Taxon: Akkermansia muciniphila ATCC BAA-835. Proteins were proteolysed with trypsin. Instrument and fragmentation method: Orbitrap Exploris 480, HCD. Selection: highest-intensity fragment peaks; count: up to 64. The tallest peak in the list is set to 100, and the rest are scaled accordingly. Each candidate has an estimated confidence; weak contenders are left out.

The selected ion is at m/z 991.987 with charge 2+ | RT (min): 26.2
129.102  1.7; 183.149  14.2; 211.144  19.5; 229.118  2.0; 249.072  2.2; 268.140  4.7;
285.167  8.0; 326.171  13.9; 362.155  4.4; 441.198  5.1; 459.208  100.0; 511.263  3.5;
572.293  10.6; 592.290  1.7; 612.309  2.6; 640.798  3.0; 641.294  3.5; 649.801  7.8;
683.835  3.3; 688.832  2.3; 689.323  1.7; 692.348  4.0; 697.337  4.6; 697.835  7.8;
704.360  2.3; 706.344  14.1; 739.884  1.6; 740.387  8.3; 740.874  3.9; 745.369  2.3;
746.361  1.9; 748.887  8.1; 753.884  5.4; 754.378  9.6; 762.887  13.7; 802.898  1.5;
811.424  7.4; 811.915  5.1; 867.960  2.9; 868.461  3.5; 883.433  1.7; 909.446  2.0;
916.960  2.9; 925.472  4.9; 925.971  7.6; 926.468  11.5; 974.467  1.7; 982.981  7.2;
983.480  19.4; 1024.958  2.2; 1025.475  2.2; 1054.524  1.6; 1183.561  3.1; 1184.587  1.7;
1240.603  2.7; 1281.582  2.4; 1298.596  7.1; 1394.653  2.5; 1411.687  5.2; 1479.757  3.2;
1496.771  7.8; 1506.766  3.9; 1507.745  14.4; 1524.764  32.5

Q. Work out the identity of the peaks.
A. [(249.072, "y2 +DD"), (362.155, "y3 +L"), (459.208, "y4 +P"), (572.293, "y5 +L"), (285.167, "b2 +QR"), (511.263, "b4 +PE"), (612.309, "b5 +T"), (926.468, "b8 +KAD"), (1054.524, "b9 +Q"), (1183.561, "b10 +E"), (592.290, "b10^2+"), (1298.596, "b11 +D"), (649.801, "b11^2+"), (1411.687, "b12 +L"), (706.344, "b12^2+"), (1524.764, "b13 +L"), (762.887, "b13^2+"), (867.960, "b15^2+ +PL"), (925.472, "b16^2+ +D"), (441.198, "y4-H2O"), (268.140, "b2-NH3"), (909.446, "b8-NH3"), (640.798, "b11-H2O^2+"), (641.294, "b11-NH3^2+"), (1394.653, "b12-NH3"), (697.337, "b12-H2O^2+"), (697.835, "b12-NH3^2+"), (1506.766, "b13-H2O"), (1507.745, "b13-NH3"), (753.884, "b13-H2O^2+"), (754.378, "b13-NH3^2+"), (802.898, "b14-NH3^2+"), (916.960, "b16-NH3^2+"), (1496.771, "a13"), (982.981, "prec-H2O^2+"), (983.480, "prec-NH3^2+"), (183.149, "int LP-CO"), (211.144, "int LP"), (229.118, "int DL"), (326.171, "int PLD"), (868.461, "b15^2+ 13C"), (925.971, "b16^2+ 13C")]

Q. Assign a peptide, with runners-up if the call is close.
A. {"QRPETKADQEDLLPLDD": "secure"}

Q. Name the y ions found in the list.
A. y2, y3, y4 and y5.

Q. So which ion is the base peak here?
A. What appears at m/z 459.208 is y4, namely the last 4 residues (PLDD), charge 1+.